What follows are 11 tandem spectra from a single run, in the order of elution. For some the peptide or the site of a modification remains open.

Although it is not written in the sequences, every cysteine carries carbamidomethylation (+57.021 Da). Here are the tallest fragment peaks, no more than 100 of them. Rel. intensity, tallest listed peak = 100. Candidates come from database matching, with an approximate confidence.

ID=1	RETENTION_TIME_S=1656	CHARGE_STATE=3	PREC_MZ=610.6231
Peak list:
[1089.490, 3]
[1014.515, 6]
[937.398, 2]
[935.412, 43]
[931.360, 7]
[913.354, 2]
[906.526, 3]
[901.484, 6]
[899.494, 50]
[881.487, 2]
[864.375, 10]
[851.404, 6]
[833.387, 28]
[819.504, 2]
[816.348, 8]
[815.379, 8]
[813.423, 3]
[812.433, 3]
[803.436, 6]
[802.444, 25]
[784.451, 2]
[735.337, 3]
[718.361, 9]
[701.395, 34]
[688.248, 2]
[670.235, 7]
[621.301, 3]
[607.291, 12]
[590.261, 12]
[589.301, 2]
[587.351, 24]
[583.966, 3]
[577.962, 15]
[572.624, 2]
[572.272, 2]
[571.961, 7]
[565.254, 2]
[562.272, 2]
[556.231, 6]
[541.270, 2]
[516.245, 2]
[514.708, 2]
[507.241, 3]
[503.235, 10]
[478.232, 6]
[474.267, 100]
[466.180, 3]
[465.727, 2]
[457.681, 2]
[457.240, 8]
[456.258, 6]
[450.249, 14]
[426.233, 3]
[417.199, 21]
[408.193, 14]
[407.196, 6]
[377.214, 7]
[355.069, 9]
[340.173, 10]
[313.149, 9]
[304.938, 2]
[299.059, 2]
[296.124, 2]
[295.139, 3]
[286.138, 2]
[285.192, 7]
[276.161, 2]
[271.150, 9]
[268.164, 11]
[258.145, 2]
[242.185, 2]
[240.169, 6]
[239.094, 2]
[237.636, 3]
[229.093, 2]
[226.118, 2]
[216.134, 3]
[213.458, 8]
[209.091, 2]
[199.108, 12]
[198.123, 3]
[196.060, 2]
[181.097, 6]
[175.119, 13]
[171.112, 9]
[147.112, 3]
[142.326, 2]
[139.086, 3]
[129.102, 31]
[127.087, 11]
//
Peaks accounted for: 175.119 y1 +R; 377.214 y3 +TT; 474.267 y4 +P; 237.636 y4++; 587.351 y5 +L; 701.395 y6 +N; 802.444 y7 +T; 899.494 y8 +P; 450.249 y8++; 1014.515 y9 +D; 271.150 b2 +RN; 688.248 b5 +S[Phospho]YS; 816.348 b6 +K; 931.360 b7 +D; 466.180 b7++; 514.708 b8++ +P; 456.258 y4-H2O; 457.240 y4-NH3; 881.487 y8-H2O; 340.173 b3-H3PO4; 503.235 b4-H3PO4; 590.261 b5-H3PO4; 670.235 b5-H2O; 718.361 b6-H3PO4; 833.387 b7-H3PO4; 913.354 b7-H2O; 417.199 b7-H3PO4++; 457.681 b7-NH3++; 465.727 b8-H3PO4++; 516.245 b9-H3PO4++; 556.231 b9-H2O++; 577.962 precursor-H3PO4+++; 171.112 internal PT-CO; 181.097 internal PT-H2O; 198.123 internal SK-H2O; 199.108 internal PT; 216.134 internal SK; 295.139 internal PTN-H2O; 313.149 internal PTN; 426.233 internal PTNL
Putative peptide: RNS[Phospho]YSKDPTNLPTTR
P(correct): 0.98
From protein: Tyrosine-protein kinase (DPMN_083913, A0A9D3Y9P6)

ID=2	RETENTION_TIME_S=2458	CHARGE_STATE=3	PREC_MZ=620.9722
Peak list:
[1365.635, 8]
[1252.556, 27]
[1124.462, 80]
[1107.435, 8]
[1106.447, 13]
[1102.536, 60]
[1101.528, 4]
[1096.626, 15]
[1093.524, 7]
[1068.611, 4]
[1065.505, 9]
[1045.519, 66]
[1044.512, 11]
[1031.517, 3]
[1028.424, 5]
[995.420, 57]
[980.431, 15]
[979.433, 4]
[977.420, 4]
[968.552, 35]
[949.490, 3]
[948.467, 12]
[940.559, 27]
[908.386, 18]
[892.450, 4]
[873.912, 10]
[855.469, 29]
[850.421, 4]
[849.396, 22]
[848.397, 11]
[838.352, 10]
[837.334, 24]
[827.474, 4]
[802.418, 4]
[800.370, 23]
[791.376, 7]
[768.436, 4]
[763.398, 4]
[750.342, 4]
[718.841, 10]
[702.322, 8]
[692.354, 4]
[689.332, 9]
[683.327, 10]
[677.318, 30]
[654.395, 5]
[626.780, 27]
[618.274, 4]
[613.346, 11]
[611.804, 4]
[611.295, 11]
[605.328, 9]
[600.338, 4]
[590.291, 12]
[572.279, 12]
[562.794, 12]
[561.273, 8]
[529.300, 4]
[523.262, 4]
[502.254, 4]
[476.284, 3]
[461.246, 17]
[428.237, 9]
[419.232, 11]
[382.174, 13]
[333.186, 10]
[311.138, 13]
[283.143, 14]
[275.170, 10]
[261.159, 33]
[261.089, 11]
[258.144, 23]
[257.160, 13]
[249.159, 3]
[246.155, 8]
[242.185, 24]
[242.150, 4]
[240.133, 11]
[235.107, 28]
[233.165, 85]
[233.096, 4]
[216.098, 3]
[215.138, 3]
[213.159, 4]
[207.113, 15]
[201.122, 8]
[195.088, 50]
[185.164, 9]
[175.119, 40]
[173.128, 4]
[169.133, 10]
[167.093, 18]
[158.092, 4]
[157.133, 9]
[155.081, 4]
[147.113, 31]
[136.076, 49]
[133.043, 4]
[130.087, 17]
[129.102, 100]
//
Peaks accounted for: 175.119 y1 +R; 246.155 y2 +A; 333.186 y3 +S; 461.246 y4 +Q; 590.291 y5 +E; 677.318 y6 +S; 908.386 y8 +AC; 995.420 y9 +S; 1124.462 y10 +E; 1252.556 y11 +K; 626.780 y11++; 1365.635 y12 +L; 683.327 y12++; 718.841 y13++ +A; 800.370 y14++ +Y; 873.912 y15++ +F; 261.159 b2 +IF; 158.092 y1-NH3; 572.279 y5-H2O; 1106.447 y10-H2O; 1107.435 y10-NH3; 618.274 y11-NH3++; 791.376 y14-H2O++; 233.165 a2; 382.174 internal FYA; 476.284 internal YALK; 133.043 imm. C(cam); 136.076 imm. Y
Putative peptide: IFYALKESACSEQSAR via the M+1 peak
P(correct): 0.99
From protein: ATP synthase subunit gamma (DPMN_016351, A0A9D4N9K0)

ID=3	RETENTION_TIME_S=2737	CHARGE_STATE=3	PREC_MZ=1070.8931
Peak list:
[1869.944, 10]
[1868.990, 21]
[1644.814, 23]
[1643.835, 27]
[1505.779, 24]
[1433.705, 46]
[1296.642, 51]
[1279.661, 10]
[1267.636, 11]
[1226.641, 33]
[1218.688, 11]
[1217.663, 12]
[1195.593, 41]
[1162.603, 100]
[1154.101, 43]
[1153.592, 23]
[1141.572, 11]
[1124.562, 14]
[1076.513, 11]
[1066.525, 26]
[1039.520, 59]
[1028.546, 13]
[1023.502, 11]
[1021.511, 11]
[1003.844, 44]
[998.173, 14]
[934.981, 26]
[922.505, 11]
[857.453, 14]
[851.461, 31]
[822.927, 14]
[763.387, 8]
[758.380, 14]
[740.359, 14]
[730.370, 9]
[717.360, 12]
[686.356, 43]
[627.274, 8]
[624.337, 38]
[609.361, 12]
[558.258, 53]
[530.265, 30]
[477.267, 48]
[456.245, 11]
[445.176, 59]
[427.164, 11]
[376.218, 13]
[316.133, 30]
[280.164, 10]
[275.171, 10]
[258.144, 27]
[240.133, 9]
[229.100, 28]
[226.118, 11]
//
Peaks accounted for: 275.171 y2 +QK; 376.218 y3 +T; 477.267 y4 +T; 624.337 y5 +F; 851.461 y7 +QV; 1023.502 y9 +GD; 1124.562 y10 +T; 1195.593 y11 +A; 1296.642 y12 +T; 1433.705 y13 +H; 717.360 y13++; 1643.835 y15 +PI; 934.981 y17++ +PQ; 1162.603 y21++; 1226.641 y22++ +K; 1003.844 y27+++; 758.380 b7; 258.144 y2-NH3; 1153.592 y21-H2O++; 1154.101 y21-NH3++; 280.164 b3-H2O; 627.274 b6-H2O; 740.359 b7-H2O; 226.118 internal PQ; 229.100 internal PM; 316.133 internal PMS; 445.176 internal PMSE; 456.245 internal KPTE; 558.258 internal PMSEL; 686.356 internal PMSELK
Putative peptide: VTPMSELKPTEKPQPIHTATGDQVFTTQK via the M+1 peak
P(correct): 0.99
From protein: PDZ and LIM domain protein Zasp (DPMN_030917, A0A9D4RIS3)

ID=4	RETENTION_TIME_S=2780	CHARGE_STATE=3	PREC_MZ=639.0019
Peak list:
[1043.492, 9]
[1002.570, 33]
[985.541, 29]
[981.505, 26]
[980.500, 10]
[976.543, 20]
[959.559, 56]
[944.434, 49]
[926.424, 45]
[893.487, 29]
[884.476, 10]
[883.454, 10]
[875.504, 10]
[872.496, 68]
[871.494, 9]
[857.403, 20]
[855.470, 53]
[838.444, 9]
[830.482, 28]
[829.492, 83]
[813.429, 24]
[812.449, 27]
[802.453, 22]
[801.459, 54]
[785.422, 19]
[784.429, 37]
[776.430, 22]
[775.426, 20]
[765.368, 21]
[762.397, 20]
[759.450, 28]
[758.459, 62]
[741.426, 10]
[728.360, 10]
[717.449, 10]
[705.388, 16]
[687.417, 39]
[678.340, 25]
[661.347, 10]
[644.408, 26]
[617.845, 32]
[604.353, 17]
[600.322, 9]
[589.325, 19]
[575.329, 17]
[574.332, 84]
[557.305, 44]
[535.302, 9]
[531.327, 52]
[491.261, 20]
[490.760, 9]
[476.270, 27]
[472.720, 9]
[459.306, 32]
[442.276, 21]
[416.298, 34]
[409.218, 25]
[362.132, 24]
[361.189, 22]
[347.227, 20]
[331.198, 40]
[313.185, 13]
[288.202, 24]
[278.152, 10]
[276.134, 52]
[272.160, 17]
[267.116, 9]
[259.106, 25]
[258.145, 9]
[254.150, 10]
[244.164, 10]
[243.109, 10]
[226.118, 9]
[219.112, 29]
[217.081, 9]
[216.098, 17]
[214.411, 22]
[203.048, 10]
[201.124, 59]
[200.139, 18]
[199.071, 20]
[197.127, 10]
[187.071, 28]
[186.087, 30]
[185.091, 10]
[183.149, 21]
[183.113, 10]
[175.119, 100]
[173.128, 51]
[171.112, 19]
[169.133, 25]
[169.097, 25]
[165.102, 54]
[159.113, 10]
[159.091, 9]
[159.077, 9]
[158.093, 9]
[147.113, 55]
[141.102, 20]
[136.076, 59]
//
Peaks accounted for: 175.119 y1 +R; 288.202 y2 +L; 459.306 y3 +K[Carbamyl]; 574.332 y4 +D; 687.417 y5 +L; 801.459 y6 +N; 872.496 y7 +A; 728.360 b7; 857.403 b8 +E; 944.434 b9 +S; 472.720 b9++; 158.093 y1-NH3; 442.276 y3-NH3; 557.305 y4-NH3; 784.429 y6-NH3; 855.470 y7-NH3; 926.424 b9-H2O; 243.109 internal NAG; 258.145 internal SVA
Putative peptide: VKENAGEESVANLDK[Carbamyl]LR
P(correct): 0.90
From protein: succinate dehydrogenase (DPMN_021450, A0A9D4NM66)

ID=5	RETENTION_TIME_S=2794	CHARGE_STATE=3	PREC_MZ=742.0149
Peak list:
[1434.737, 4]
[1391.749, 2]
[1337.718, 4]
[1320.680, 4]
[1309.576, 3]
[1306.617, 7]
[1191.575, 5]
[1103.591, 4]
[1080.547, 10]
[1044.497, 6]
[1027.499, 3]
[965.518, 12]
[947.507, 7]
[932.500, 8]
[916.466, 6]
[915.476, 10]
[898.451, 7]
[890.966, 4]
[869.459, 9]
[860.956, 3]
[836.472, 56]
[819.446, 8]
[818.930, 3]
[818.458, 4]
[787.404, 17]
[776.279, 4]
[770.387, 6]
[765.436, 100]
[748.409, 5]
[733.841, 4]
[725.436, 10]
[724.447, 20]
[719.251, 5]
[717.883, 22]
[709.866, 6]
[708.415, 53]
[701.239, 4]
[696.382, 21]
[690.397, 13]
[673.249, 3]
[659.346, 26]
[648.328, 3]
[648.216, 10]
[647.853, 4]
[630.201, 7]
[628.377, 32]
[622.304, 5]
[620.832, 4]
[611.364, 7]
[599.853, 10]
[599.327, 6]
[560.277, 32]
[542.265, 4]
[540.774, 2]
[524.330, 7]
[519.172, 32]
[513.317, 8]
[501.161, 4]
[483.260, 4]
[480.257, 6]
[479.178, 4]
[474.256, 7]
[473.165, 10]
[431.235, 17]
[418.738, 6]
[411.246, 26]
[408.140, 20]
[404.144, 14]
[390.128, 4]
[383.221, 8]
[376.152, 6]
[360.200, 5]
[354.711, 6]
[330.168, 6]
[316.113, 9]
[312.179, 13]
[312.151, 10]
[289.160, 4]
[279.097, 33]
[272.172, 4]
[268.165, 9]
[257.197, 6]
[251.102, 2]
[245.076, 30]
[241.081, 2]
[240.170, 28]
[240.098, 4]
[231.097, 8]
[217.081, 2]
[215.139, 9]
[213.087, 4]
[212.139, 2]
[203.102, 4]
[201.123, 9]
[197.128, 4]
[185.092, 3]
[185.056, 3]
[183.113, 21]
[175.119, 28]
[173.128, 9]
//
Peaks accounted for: 175.119 y1 +R; 289.160 y2 +N; 360.200 y3 +A; 431.235 y4 +A; 560.277 y5 +E; 659.346 y6 +V; 787.404 y7 +Q; 915.476 y8 +Q; 1044.497 y9 +E; 1191.575 y10 +F; 1306.617 y11 +D; 1309.576 b10; 542.265 y5-H2O; 770.387 y7-NH3; 898.451 y8-NH3; 268.165 b2-NH3; 257.197 a2
Putative peptide: K[Carbamyl]LENDM[Oxidation]KDFEQQVEAANR
P(correct): 0.65
Not ruled out: KLENDM[Oxidation]K[Carbamyl]DFEQQVEAANR, 0.25
From protein: Myosin motor domain-containing protein (DPMN_026642, A0A9D4RDQ0)

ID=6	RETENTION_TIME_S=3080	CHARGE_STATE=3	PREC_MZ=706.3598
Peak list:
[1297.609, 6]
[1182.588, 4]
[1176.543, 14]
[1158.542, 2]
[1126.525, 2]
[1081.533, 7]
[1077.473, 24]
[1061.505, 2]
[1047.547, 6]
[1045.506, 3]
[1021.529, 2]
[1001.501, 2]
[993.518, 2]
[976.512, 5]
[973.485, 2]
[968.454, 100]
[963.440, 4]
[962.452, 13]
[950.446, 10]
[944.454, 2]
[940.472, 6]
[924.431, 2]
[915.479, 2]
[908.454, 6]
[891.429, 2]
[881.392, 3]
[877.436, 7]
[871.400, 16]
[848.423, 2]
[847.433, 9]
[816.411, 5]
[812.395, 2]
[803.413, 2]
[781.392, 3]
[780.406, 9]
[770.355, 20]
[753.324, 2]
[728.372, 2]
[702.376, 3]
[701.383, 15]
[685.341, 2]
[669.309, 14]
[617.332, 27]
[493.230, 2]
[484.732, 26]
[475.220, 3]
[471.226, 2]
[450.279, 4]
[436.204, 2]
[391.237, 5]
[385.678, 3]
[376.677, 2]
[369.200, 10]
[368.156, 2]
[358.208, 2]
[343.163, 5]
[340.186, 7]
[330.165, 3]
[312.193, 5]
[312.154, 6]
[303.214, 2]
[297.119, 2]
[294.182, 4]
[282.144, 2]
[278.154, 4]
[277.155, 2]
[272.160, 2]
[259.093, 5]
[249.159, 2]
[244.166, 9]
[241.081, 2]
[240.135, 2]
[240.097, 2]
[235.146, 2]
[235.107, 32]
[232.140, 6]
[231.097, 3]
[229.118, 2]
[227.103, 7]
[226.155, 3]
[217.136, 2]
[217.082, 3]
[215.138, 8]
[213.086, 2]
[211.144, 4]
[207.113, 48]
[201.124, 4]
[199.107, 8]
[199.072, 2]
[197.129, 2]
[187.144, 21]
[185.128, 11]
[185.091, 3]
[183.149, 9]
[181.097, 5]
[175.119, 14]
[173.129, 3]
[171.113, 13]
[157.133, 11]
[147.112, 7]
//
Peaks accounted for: 175.119 y1 +R; 232.140 y2 +G; 369.200 y3 +H; 669.309 y6 +GNE; 770.355 y7 +T; 385.678 y7++; 871.400 y8 +T; 436.204 y8++; 185.128 b2 +LA; 272.160 b3 +S; 993.518 b9; 753.324 y7-NH3; 376.677 y7-H2O++; 976.512 b9-NH3; 157.133 a2; 244.166 a3
Putative peptide: LASTKYLDTLHTTGNEHGR via the M+3 peak
P(correct): 0.99
From protein: fumarate hydratase (DPMN_191874, A0A9D3Y1U5)

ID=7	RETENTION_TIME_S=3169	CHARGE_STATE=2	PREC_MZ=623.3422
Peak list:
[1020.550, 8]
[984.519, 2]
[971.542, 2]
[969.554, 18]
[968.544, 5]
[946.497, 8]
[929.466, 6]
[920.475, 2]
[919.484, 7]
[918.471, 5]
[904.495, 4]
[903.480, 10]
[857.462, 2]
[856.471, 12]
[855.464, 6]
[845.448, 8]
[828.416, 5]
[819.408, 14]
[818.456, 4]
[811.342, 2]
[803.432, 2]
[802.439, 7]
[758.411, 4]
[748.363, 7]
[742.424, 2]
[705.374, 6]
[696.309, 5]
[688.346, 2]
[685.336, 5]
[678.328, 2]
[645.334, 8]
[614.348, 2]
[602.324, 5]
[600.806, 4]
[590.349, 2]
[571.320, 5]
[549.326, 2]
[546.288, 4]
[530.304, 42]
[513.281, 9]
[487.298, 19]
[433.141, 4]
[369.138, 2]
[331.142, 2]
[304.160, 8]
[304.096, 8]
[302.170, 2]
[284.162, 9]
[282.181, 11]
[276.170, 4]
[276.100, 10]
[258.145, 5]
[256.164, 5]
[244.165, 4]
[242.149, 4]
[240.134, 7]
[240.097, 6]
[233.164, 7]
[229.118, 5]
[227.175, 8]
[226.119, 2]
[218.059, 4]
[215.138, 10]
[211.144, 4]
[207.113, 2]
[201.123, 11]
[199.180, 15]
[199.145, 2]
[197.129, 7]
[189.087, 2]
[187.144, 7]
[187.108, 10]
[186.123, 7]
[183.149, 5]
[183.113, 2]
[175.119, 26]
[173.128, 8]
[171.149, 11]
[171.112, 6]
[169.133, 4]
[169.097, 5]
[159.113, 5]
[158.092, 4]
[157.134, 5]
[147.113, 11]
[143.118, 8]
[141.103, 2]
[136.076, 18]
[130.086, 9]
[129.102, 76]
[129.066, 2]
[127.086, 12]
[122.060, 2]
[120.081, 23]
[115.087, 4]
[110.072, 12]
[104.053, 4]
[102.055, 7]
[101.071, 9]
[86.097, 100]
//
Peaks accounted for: 175.119 y1 +R; 530.304 y4 +PSK[Carbamyl]; 645.334 y5 +D; 758.411 y6 +L; 845.448 y7 +S; 946.497 y8 +T; 187.108 b2 +VS; 158.092 y1-NH3; 513.281 y4-NH3; 828.416 y7-NH3; 929.466 y8-NH3; 169.097 b2-H2O; 282.181 b3-H2O; 159.113 a2; 284.162 internal SLT-H2O; 302.170 internal SLT; 86.097 imm. L/I
Putative peptide: VSLTSLDPSK[Carbamyl]R
P(correct): 0.90
From protein: Coronin (DPMN_056136, A0A9D4CR63)

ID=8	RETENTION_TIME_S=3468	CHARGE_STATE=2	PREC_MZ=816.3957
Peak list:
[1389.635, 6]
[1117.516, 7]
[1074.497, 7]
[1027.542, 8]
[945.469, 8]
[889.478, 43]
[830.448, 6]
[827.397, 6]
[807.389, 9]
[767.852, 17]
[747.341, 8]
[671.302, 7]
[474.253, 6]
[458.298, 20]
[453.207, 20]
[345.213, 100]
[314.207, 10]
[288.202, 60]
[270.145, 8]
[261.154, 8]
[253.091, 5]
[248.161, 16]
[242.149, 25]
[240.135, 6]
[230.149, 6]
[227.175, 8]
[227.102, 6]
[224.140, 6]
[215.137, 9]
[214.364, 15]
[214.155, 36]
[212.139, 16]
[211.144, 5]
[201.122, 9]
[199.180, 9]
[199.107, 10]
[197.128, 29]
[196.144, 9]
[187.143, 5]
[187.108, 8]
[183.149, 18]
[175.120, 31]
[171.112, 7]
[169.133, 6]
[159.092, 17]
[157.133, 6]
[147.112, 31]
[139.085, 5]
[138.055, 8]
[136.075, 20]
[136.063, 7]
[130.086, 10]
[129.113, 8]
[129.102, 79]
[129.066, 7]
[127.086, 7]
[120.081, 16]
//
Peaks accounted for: 147.112 y1 +K; 248.161 y2 +T; 345.213 y3 +P; 458.298 y4 +L; 830.448 y7 +DAW; 945.469 y8 +D; 1074.497 y9 +E; 1389.635 y13; 242.149 b2 +QL; 129.102 y1-H2O; 130.086 y1-NH3; 230.149 y2-H2O; 224.140 b2-H2O; 453.207 b5-NH3; 214.155 a2; 807.389 precursor-NH3++; 159.092 imm. W
Putative peptide: QLGNGSEDDAWLPTK via the M+1 peak
P(correct): 0.98

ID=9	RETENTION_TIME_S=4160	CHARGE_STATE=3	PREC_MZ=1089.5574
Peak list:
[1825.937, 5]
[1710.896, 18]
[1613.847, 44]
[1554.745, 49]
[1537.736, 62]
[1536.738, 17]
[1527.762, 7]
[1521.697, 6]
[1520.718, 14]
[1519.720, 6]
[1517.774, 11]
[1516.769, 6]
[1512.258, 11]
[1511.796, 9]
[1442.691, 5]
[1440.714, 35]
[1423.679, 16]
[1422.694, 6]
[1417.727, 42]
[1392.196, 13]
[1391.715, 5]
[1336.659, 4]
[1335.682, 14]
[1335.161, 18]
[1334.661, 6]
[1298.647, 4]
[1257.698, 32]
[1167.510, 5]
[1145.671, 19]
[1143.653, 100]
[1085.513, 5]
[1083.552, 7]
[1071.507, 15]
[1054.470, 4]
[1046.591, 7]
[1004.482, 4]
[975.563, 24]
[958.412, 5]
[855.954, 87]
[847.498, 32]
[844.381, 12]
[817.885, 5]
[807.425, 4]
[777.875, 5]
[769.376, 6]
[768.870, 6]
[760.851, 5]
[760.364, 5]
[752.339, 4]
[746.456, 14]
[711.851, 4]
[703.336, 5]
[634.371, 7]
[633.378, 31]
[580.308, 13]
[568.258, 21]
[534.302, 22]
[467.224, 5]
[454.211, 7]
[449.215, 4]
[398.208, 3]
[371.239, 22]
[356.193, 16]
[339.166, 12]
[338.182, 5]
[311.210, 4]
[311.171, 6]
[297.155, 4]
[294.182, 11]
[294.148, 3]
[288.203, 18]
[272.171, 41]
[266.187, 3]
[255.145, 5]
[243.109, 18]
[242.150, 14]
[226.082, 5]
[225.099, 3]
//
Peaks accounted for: 272.171 y2 +PR; 371.239 y3 +V; 534.302 y4 +Y; 633.378 y5 +V; 746.456 y6 +I; 847.498 y7 +T; 975.563 y8 +Q; 1046.591 y9 +A; 1143.653 y10 +P; 1257.698 y11 +N; 1417.727 y12 +C; 1613.847 y14 +PV; 807.425 y14++; 1710.896 y15 +P; 855.954 y15++; 1334.661 y23++; 243.109 b2 +QN; 356.193 b3 +L; 1440.714 b12; 1554.745 b13 +N; 777.875 b13++; 1004.482 b17++; 255.145 y2-NH3; 225.099 b2-H2O; 226.082 b2-NH3; 338.182 b3-H2O; 339.166 b3-NH3; 467.224 b4-NH3; 580.308 b5-NH3; 1422.694 b12-H2O; 1423.679 b12-NH3; 711.851 b12-H2O++; 1536.738 b13-H2O; 1537.736 b13-NH3; 768.870 b13-H2O++; 817.885 b14-NH3++; 242.150 internal LQ; 294.182 internal PPV; 297.155 internal PAQ; 454.211 internal PPVC; 568.258 internal PPVCN; 769.376 b13-H2O++ isotope; 1335.161 y23++ isotope
Putative peptide: QNLQITIRDENDNPPVCNPAQTIVYVPR via the M+2 peak
P(correct): 0.99
From protein: Uncharacterized protein (DPMN_050942, A0A9D4HLR2)

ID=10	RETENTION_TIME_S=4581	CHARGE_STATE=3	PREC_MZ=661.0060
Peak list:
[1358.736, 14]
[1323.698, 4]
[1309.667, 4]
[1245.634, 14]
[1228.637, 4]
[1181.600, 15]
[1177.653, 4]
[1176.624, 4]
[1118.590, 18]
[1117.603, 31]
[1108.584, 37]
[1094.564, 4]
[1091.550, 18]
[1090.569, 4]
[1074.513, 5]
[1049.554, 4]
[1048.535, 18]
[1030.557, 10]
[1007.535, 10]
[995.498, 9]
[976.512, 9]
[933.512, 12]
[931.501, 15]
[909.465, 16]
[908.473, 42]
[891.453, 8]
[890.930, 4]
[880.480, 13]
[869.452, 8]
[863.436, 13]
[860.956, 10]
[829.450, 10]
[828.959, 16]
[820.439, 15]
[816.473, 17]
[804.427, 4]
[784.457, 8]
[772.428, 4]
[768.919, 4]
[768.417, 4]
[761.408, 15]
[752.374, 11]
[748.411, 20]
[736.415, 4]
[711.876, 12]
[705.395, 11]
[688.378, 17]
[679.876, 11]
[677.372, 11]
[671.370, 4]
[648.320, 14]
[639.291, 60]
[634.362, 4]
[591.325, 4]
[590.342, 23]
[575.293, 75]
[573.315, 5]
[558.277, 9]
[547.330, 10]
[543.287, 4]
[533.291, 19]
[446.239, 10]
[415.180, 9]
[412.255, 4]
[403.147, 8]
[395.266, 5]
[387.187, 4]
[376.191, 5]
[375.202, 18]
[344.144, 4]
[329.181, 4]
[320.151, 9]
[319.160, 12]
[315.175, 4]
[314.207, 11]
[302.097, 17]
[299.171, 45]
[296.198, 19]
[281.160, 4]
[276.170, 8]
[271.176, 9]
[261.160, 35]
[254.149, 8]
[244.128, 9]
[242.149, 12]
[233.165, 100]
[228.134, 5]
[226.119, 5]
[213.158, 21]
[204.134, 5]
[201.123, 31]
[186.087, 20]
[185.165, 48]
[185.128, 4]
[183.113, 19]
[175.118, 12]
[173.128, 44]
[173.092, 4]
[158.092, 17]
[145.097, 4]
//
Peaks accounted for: none made
Putative peptide: none found

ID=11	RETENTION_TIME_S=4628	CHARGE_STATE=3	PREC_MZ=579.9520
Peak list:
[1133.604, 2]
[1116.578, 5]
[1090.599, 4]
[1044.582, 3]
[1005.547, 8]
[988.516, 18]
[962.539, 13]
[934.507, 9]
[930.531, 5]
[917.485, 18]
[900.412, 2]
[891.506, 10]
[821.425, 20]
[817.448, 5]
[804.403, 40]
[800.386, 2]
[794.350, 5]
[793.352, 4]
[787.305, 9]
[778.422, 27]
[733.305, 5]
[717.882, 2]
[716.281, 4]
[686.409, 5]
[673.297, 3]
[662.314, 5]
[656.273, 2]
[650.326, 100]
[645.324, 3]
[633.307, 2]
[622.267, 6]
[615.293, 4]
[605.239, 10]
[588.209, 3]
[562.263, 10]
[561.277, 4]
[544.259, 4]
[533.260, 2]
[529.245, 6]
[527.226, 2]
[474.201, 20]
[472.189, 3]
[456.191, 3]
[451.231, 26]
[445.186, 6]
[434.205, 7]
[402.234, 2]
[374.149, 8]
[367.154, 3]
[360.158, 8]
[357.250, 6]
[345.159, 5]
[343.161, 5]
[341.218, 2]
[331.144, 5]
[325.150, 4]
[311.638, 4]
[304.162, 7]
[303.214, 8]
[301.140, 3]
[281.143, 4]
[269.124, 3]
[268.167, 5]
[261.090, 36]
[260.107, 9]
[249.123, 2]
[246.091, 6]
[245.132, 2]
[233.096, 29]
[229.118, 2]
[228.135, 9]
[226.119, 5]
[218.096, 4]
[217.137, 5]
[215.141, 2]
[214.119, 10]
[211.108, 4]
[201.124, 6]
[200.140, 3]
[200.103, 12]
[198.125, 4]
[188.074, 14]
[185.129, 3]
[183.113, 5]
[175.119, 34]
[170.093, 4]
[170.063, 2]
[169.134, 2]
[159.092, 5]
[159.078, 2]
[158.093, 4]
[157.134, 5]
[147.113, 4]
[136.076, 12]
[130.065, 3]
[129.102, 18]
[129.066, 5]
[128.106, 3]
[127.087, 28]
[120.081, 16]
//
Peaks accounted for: 175.119 y1 +R; 304.162 y2 +E; 451.231 y3 +F; 226.119 y3++; 650.326 y5 +AQ; 821.425 y6 +K[Carbamyl]; 934.507 y7 +L; 1005.547 y8 +A; 1133.604 y9 +Q; 261.090 b2 +ME; 360.158 b3 +V; 474.201 b4 +N; 605.239 b5 +M; 733.305 b6 +Q; 158.093 y1-NH3; 434.205 y3-NH3; 561.277 y4-H2O; 562.263 y4-NH3; 281.143 y4-H2O++; 804.403 y6-NH3; 917.485 y7-NH3; 988.516 y8-NH3; 1116.578 y9-NH3; 456.191 b4-H2O; 716.281 b6-NH3; 787.305 b7-NH3; 233.096 a2; 157.134 internal AL-CO; 185.129 internal AL; 200.103 internal QA; 201.124 internal EV-CO; 211.108 internal EV-H2O; 214.119 internal VN; 218.096 internal NM-CO; 229.118 internal EV; 246.091 internal NM; 260.107 internal MQ; 325.150 internal EVN-H2O; 331.144 internal MQA; 343.161 internal EVN; 345.159 internal VNM; 374.149 internal NMQ; 445.186 internal NMQA; 120.081 imm. F
Putative peptide: MEVNMQALK[Carbamyl]AQFER
P(correct): 0.90
From protein: Myosin motor domain-containing protein (DPMN_026642, A0A9D4RDQ0)

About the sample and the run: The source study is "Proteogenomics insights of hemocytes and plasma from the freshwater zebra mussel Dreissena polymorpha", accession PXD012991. Sample source (organism): Dreissena polymorpha. Proteolysis was carried out with trypsin. Spectra from Q Exactive.